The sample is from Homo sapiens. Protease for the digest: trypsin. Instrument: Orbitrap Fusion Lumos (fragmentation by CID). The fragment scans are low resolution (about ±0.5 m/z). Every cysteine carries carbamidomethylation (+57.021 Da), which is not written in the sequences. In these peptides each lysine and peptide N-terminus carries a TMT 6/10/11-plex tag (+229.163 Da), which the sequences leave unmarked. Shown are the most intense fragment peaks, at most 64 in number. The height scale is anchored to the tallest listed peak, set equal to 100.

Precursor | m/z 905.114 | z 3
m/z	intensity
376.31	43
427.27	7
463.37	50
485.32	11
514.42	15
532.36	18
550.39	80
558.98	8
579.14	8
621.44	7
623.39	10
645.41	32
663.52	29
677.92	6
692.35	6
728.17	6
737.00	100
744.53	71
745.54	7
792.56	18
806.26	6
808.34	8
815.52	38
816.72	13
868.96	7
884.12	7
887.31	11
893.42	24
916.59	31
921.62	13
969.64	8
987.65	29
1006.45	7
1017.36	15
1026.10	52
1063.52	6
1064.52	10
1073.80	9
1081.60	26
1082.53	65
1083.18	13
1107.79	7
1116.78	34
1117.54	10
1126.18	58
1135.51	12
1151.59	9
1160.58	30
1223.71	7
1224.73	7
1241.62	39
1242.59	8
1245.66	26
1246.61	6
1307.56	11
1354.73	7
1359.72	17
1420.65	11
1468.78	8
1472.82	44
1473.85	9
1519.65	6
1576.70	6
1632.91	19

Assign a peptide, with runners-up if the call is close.
CAALVATAEENLCCEELSSK (very high, 99%)

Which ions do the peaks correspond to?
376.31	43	y1
427.27	7	?
463.37	50	y2
485.32	11	?
514.42	15	b3-H2O
532.36	18	b3
550.39	80	y3
558.98	8	b9++
579.14	8	?
621.44	7	y8++
623.39	10	b10++
645.41	32	b4
663.52	29	y4
677.92	6	y9++
692.35	6	?
728.17	6	b12-H2O++
737.00	100	b12++
744.53	71	b5
745.54	7	b5 13C
792.56	18	y5
806.26	6	?
808.34	8	?
815.52	38	b6
816.72	13	?
868.96	7	?
884.12	7	?
887.31	11	?
893.42	24	?
916.59	31	b7
921.62	13	y6
969.64	8	b8-H2O
987.65	29	b8
1006.45	7	?
1017.36	15	?
1026.10	52	b16++
1063.52	6	y7-H2O
1064.52	10	y7-NH3
1073.80	9	b17-H2O++
1081.60	26	y7
1082.53	65	b17++
1083.18	13	?
1107.79	7	?
1116.78	34	b9
1117.54	10	?
1126.18	58	b18++
1135.51	12	?
1151.59	9	?
1160.58	30	b19-H2O++
1223.71	7	y8-H2O
1224.73	7	y8-H2O 13C
1241.62	39	y8
1242.59	8	y8 13C
1245.66	26	b10
1246.61	6	b10 13C
1307.56	11	?
1354.73	7	y9
1359.72	17	b11
1420.65	11	?
1468.78	8	y10
1472.82	44	b12
1473.85	9	b12 13C
1519.65	6	?
1576.70	6	?
1632.91	19	b13

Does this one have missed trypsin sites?
None.

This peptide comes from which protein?
Telomere-associated protein RIF1 (RIF1, Q5UIP0), residues 718 to 737.

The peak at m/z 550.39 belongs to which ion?
Ion: y3. m/z: 550.39. Corresponds to the last 3 residues (SSK), charge 1+.